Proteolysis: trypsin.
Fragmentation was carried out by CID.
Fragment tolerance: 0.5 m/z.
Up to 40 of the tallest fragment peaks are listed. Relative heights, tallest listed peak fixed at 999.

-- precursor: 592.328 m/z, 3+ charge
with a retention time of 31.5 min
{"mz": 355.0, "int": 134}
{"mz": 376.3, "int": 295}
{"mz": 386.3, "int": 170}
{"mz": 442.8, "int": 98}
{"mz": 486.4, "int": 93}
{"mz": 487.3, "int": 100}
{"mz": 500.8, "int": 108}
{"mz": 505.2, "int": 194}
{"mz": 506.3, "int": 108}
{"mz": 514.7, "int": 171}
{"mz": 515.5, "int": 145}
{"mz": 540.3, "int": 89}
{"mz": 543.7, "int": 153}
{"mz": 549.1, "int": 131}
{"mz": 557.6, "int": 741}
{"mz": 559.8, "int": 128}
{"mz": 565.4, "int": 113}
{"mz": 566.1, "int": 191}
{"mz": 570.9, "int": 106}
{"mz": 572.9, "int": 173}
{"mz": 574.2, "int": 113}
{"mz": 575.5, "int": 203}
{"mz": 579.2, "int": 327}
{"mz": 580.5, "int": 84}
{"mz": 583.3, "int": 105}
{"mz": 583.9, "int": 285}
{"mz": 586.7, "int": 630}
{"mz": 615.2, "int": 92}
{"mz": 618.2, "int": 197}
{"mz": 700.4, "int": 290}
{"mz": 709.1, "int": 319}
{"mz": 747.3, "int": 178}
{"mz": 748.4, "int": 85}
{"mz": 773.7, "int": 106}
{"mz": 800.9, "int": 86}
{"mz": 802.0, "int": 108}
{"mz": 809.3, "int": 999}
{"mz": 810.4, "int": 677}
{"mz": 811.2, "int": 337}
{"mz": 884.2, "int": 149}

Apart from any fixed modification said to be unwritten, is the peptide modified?
Yes. Modification list: a TMT 6/10/11-plex tag on the N-terminus and a TMT 6/10/11-plex tag on K10.

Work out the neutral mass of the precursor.
1773.962 Da, where the mass equals 3 times (m/z − 1.00728).

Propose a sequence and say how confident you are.
[+229.1629]-EQQRQEELEK[+229.1629]
ID confidence: 99%

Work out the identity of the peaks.
376.3 [y(1)], 505.2 [y(2)], 618.2 [y(3)], 747.3 [y(4)], 709.1 [y(9)^2+], 615.2 [b(3)], 386.3 [b(4)^2+], 514.7 [b(6)^2+], 579.2 [b(7)^2+], 487.3 [b(2) or y(2)-H2O], 586.7 [parent-H2O^3+], 748.4 [y(4) M+1]

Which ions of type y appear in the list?
y1, y2, y3, y4 and y9.

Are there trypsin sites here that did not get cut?
1 left uncut: after R4.

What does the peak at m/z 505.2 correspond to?
Peak m/z 505.2 -> y(2): the last 2 residues (EK), charge 1+.